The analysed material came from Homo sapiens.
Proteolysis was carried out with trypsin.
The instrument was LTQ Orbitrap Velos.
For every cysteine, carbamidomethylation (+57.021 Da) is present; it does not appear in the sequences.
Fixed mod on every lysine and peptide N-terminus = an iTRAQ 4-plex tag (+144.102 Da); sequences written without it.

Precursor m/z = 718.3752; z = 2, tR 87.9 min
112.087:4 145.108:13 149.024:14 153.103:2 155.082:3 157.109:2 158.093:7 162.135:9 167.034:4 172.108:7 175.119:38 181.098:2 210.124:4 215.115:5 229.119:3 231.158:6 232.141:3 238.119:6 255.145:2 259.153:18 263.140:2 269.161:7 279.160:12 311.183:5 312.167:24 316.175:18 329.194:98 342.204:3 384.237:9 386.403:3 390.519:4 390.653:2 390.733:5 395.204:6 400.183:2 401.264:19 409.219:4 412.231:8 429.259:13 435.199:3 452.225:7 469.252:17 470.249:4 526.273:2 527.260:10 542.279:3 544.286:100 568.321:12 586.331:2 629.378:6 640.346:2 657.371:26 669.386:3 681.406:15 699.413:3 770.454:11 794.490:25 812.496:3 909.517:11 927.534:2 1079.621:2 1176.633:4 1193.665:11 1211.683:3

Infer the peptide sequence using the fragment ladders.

The precursor at m/z 718.3752, charge 2+, has a neutral mass of 1434.736 Da.

Take water plus a proton (19.018) as the start and read the y series from the C-terminus:
y1 175.119: +156.101 = R
y2 232.141: +57.022 = G
y3 329.194: +97.053 = P
Last y ion to MH+: 1106.55 = a stretch of undetermined residues

Series: b; read from: N-terminus; start: a proton (1.007):
b1 259.153: +258.146 = N with the terminal +144.10
b2 316.175: +57.022 = G
b3 429.259: +113.084 = L/I
b4 544.286: +115.027 = D
b5 657.371: +113.085 = L/I
b6 770.454: +113.083 = L/I

Between the cleavages of b 770.454 and y 329.194, by the precursor mass: 337.10 = a stretch of undetermined residues

Result: NGLDLL[337.10]PGR, incomplete where a mass is shown. Any L could be I.

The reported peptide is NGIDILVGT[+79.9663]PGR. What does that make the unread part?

337.10 Da is VGT[+79.9663], whose residues add up to 337.104.
The peptide's calculated mass is 1434.735 Da.

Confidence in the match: 0.99
Peak annotations: 112.087 imm R-17 | 145.108 intact tag | 155.082 PG internal | 157.109 y1-18 | 158.093 y1-17 | 175.119 y1 | 215.115 y2-17 | 229.119 ID internal | 231.158 a1 | 232.141 y2 | 259.153 b1 | 311.183 y3-18 | 312.167 y3-17 | 316.175 b2 | 329.194 y3 | 342.204 IDI internal | 401.264 a3 | 412.231 b3-17 | 429.259 b3 | 469.252 y5-98 | 470.249 y5-98 isotope | 526.273 b4-18 | 527.260 b4-17 | 544.286 b4 | 568.321 y6-98 | 629.378 a5 | 640.346 b5-17 | 657.371 b5 | 669.386 prec-98^2 | 681.406 y7-98 | 770.454 b6 | 794.490 y8-98 | 909.517 b8-17 | 1079.621 y11-98